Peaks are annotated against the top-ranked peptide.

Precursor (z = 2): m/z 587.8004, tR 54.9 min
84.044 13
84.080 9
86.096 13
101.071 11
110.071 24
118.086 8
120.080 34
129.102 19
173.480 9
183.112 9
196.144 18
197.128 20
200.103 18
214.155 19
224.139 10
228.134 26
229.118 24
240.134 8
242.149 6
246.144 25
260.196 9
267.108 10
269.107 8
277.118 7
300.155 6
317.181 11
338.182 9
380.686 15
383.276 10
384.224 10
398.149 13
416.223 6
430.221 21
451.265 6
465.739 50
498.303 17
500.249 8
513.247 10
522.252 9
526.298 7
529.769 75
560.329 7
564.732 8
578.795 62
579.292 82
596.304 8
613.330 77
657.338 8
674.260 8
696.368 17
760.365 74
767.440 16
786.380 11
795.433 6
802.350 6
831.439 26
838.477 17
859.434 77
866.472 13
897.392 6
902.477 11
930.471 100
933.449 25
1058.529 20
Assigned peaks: 260.196 = y2; 526.298 = y4; 657.338 = y5; 786.380 = y6; 933.449 = y7; 242.149 = b2; 522.252 = b8++; 224.139 = b2-H2O; 500.249 = b4-H2O; 897.392 = b7-H2O; 513.247 = b8-H2O++; 101.071 = a1; 214.155 = a2; 578.795 = precursor-H2O++; 579.292 = precursor-NH3++; 398.149 = int EMH; 84.044 = immonium E-H2O; 84.080 = immonium K-NH3; 86.096 = immonium L/I; 110.071 = immonium H; 120.080 = immonium F
Proposed peptides: {"QLFEMHEKL": 0.99}
Formula: C53H83N13O15S; Mass error: +0.9 ppm; Share of listed intensity explained: 29%; Backbone bonds with an ion: 6 of 8; Protein: Telomere-associated protein RIF1 (RIF1, Q5UIP0); Measured neutral mass: 1173.586 Da; Order taken from the database: Q1-L2, H6-E7
Looks chimeric with: RLIDDM(+15.99)VAQV/2 at m/z 588.31, with 118.086 = y1; 246.144 = y2; 317.181 = y3; 383.276 = b3; 498.303 = b4; 613.330 = b5; 760.365 = b6; 859.434 = b7; 930.471 = b8; 1058.529 = b9

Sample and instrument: organism=Homo sapiens. The study characterises the HLA class I immunopeptidome of an Ewing sarcoma cell line expressing HLA-A*02:01 to find presented epitopes of the tumour-associated antigen LOXHD1. Cells were analysed before and after interferon gamma exposure, and the eluted peptides were fractionated into pools before LC-MS. Sample conditions: run type: fraction series; strain: SK-N-MC expressing HLA-A*02:01; material: cells; health: Ewing sarcoma; treatment: interferon gamma; dose: 100 IU/mL; time: 24 h; extract: HLA class I peptides (bb7.2 immunoprecipitation); fraction: 2. The peptides went into the measurement without being digested by a protease. Mass spectrometer Orbitrap Fusion, fragmentation HCD.